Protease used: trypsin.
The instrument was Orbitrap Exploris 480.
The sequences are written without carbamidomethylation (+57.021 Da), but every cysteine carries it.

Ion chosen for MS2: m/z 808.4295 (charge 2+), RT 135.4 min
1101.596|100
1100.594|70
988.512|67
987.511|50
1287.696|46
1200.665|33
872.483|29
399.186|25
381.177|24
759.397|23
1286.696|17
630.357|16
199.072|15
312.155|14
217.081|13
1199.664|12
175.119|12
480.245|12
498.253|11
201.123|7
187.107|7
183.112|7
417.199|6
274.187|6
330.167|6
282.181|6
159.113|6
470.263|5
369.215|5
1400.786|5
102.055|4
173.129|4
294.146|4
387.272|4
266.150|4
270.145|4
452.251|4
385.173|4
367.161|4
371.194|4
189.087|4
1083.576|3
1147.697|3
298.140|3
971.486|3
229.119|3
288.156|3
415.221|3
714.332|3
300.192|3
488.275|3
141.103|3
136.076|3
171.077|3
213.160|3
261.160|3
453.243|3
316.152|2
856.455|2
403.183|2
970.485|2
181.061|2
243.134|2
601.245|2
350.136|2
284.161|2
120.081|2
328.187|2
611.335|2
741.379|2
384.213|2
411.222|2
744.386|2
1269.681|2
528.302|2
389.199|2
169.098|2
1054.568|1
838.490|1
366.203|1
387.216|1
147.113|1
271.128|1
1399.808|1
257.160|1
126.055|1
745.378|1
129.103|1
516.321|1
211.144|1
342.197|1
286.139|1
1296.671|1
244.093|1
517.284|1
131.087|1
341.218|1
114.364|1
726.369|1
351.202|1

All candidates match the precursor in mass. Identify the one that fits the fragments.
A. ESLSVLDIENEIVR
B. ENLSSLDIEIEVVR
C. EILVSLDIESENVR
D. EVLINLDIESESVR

The answer is A.

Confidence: 99%
Identified fragments:
- y1, 175.119
- y2, 274.187
- y3, 387.272
- y5, 630.357
- y6, 759.397
- y7, 872.483
- y8, 987.511
- y9, 1100.594
- y10, 1199.664
- y11, 1286.696
- b2, 217.081
- b3, 330.167
- b4, 417.199
- y2-NH3, 257.160
- y8-NH3, 970.485
- y9-NH3, 1083.576
- b2-H2O, 199.072
- b3-H2O, 312.155
- b4-H2O, 399.186
- b5-H2O, 498.253
- b6-H2O, 611.335
- b7-H2O, 726.369
- a1, 102.055
- a2, 189.087
- int. SV-CO, 159.113
- int. SV-H2O, 169.098
- int. SL-CO, 173.129
- int. SL-H2O, 183.112
- int. SV, 187.107
- int. SL, 201.123
- int. VL, 213.160
- int. LD, 229.119
- int. IE, 243.134
- int. EN, 244.093
- int. SLS-H2O, 270.145
- int. LSV-H2O, 282.181
- int. SLS, 288.156
- int. LSV, 300.192
- int. VLD, 328.187
- int. SVLD, 415.221